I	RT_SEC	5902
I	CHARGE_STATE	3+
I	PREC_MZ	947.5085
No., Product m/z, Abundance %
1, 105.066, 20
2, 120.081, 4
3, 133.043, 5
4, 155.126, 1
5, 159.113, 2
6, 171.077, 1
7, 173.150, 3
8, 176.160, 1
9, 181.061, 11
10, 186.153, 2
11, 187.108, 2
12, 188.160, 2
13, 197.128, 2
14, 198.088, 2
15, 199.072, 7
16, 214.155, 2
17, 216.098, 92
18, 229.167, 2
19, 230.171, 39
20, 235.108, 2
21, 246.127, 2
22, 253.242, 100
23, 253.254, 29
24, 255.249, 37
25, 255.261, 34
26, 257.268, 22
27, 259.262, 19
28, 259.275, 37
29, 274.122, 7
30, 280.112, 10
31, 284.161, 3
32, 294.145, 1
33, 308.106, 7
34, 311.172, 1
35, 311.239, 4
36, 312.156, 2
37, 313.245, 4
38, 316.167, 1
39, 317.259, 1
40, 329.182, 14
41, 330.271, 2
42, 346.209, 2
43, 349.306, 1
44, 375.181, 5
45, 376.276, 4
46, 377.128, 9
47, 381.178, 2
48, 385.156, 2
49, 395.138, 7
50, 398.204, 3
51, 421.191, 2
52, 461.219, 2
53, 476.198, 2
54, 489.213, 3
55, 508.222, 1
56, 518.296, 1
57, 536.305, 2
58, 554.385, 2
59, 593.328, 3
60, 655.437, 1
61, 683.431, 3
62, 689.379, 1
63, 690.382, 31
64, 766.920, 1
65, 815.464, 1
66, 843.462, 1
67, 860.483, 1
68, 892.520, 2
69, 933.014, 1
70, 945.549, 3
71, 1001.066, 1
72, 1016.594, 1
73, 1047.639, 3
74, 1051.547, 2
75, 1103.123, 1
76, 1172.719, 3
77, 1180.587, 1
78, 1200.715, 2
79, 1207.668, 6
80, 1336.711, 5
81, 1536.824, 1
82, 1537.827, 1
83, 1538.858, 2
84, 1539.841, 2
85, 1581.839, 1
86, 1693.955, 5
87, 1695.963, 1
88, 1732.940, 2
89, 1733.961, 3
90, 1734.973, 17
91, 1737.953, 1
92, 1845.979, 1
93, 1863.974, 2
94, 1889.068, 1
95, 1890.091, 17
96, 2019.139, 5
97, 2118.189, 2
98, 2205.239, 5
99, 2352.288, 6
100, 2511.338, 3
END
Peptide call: SQIC(cam)FSVEPVK(tmt)EC(cam)K(tmt)PGC(cam)K(tmt)
Confidence: 0.99
Modified residues: carbamidomethylation on C4, a TMT 6/10/11-plex tag on K11, carbamidomethylation on C13, a TMT 6/10/11-plex tag on K14, carbamidomethylation on C17 and a TMT 6/10/11-plex tag on K18; Calculated monoisotopic mass: 2839.5003 Da; Mass error: +1.2 ppm; Cleavages seen: 14 of 17
Identified fragments: b2 216.098; cleaved tag 230.171; y4 690.382; y10 1890.091; b3 329.182; int(C(cam)FS-H2O) 377.128; int(C(cam)FS) 395.138; b2-NH3 199.072; y6 1207.668; y14 2352.288; y11 2019.139; imm(C(cam)) 133.043; y7 1336.711; y13 2205.239; imm(F) 120.081; y1 376.276; y5 1047.639; b4 489.213; y3 593.328; y10++ 945.549; int(EPVK(tmt)) 683.431; y12 2118.189; int(PVK(tmt)EC(cam)K(tmt)) 1200.715; int(IC(cam)F) 421.191; y2 536.305; b2-H2O 198.088; int(PVK(tmt)) 554.385; b3-NH3 312.156; a4 461.219; y11-H2O++ 1001.066; b3-H2O 311.172; y2-H2O 518.296; int(PVK(tmt)EC(cam)) 843.462; int(IC(cam)FS) 508.222; y13++ 1103.123

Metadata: The origin of the sample is Mytilus galloprovincialis. The proteins had been digested by trypsin. Instrument | LTQ Orbitrap Elite.